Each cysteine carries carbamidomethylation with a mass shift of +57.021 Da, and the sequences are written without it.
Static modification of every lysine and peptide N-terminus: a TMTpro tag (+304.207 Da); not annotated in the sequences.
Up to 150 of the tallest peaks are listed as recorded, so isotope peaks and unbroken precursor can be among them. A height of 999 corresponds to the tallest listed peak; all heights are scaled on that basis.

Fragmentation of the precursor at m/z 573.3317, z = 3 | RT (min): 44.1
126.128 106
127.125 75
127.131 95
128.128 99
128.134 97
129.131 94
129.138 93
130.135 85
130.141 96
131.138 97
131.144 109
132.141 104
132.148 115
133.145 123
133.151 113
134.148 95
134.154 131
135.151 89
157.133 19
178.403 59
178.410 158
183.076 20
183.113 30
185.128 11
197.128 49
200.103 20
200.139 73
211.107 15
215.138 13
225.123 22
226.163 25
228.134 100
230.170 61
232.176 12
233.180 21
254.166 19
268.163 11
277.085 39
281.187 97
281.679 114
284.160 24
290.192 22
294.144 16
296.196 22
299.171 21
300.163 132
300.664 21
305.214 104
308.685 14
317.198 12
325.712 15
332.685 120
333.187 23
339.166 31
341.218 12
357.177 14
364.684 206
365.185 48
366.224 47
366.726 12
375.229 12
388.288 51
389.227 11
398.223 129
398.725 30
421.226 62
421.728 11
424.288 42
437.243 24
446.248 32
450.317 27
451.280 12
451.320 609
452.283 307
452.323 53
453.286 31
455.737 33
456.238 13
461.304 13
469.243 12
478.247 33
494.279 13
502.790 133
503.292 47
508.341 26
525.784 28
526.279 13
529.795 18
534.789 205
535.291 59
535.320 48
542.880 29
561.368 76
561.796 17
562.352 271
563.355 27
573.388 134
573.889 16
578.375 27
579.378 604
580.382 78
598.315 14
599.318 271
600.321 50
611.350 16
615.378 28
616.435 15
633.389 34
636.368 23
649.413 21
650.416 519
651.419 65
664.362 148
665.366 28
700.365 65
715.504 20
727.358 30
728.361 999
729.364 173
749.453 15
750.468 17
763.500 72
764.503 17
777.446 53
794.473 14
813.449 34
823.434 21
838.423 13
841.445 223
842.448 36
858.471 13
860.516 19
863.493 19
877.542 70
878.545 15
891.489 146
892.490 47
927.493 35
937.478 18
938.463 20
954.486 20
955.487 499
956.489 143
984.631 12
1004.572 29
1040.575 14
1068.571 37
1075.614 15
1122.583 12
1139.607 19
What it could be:
  FM[Oxidation]ELNLAQK, 99%
Elemental formula: C65[13C]14H130N14[15N]4O21S; Calculated mass: 1716.9730 Da; Error: +0.2 ppm; Explained intensity: 75%; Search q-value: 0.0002; Source protein: Prefoldin subunit 3 (VBP1, P61758); Protein positions: 62-70; Taxon: Homo sapiens; Measured neutral mass: 1716.973 Da; Residues the ladder does not order: none
Peak annotations:
- b3, 728.36
- y1, 451.32
- y2, 579.38
- y3, 650.42
- b5, 955.49
- b1, 452.28
- y2-NH3, 562.35
- b2, 599.32
- b4, 841.45
- b3 13C, 729.36
- b3-CH4SO, 664.36
- b5-CH4SO, 891.49
- b5 13C, 956.49
- reporter ion, 134.15
- reporter ion, 133.15
- reporter ion, 132.15
- y2-NH3(2+), 281.68
- reporter ion, 133.15
- reporter ion, 131.14
- reporter ion, 126.13
- reporter ion, 132.14
- tag ion, 305.21
- int. LN, 228.13
- reporter ion, 128.13
- reporter ion, 128.13
- reporter ion, 131.14
- reporter ion, 130.14
- reporter ion, 134.15
- reporter ion, 127.13
- reporter ion, 129.13
- reporter ion, 129.14
- reporter ion, 135.15
- reporter ion, 130.14
- y2 13C, 580.38
- y2-H2O, 561.37
- reporter ion, 127.13
- int. LN-CO, 200.14
- y4, 763.50
- y5, 877.54
- y3 13C, 651.42
- a3, 700.37
- y1 13C, 452.32
- b4-CH4SO, 777.45
- b2 13C, 600.32
- b2-CH4SO, 535.32
- b5-CH4SO 13C, 892.49
- a1, 424.29
- int. M[Oxidation]E, 277.09
- b6, 1068.57
- b4 13C, 842.45
- a5, 927.49
- y3-NH3, 633.39
- a4, 813.45
- b1 13C, 453.29
- int. ELN-H2O, 339.17
- b6-CH4SO, 1004.57
- b3-CH4SO 13C, 665.37
- y2-NH3 13C, 563.36
- y1(2+), 226.16
- y2(2+), 290.19
- int. NLA, 299.17
- b4-H2O, 823.43
- b5-NH3, 938.46
- int. AQ, 200.10
- int. LA-CO, 157.13
- y5-NH3, 860.52
- b7, 1139.61
- b5-H2O, 937.48
- y4 13C, 764.50
- y5 13C, 878.55
- b7-CH4SO, 1075.61
- y3(2+), 325.71
- a6, 1040.58
- int. ELN, 357.18
- b7-NH3, 1122.58
- y3-NH3(2+), 317.20
- int. LNL, 341.22
- int. LA, 185.13

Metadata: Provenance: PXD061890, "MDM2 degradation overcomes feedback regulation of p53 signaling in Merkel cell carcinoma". Species: Homo sapiens. Cleaved with trypsin. Fragmentation was carried out by HCD, with Orbitrap Fusion Lumos as the instrument.